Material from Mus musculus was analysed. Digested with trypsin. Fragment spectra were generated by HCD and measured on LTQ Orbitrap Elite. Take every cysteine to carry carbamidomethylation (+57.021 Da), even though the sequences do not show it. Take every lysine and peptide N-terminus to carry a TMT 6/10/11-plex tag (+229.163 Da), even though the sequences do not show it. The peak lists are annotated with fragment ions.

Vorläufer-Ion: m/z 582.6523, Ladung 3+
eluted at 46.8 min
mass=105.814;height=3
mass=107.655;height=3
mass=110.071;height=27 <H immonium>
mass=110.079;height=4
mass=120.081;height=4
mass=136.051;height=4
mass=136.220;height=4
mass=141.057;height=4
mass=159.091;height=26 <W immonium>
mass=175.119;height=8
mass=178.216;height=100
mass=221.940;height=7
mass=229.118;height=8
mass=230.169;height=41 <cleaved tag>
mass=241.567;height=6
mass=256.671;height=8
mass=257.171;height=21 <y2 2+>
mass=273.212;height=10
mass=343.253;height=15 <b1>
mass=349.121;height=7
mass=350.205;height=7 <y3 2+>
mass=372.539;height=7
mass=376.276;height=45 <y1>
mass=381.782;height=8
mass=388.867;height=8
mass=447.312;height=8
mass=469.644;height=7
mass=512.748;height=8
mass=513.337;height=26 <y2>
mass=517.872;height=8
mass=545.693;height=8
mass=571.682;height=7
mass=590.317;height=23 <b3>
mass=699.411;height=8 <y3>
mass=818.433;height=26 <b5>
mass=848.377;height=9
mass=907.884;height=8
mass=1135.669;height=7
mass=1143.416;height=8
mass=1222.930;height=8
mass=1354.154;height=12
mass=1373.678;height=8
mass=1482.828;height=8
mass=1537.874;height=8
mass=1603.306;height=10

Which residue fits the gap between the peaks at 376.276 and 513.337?
The step is 137.061; histidine (H) has residue mass 137.059 and matches it.

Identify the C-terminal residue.
Lysine (K)

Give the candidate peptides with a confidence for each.
ISCIDQTWHK - almost certain

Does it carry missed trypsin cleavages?
It has none.

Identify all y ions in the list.
y1, y2 and y3.

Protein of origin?
Nebulin-related-anchoring protein (Nrap, Q80XB4), residues 19 to 28.